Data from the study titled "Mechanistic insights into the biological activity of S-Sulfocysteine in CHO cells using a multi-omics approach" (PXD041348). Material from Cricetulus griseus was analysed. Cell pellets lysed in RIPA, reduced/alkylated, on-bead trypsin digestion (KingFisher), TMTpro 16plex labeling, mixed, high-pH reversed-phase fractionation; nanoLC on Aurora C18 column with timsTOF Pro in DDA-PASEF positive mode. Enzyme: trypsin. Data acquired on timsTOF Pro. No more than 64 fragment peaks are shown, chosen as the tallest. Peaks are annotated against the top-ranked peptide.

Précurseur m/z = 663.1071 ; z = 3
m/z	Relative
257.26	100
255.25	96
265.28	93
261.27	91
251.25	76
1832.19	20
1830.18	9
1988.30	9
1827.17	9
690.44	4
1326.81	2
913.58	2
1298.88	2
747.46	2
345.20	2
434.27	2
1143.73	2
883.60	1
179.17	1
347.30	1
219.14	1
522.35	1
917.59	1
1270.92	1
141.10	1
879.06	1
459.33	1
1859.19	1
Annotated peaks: y2 (522.35); y5 (747.46)
Plausible peptides:
1. (+304.21)-AK(+304.21)K(+304.21)PAGAK(+304.21): strong
Calculated mass: 1986.3096 Da
Explained intensity: 1%
Measured neutral mass: 1986.299 Da
Stretches of unproven order: A1-K3, P4-G6, A7-K8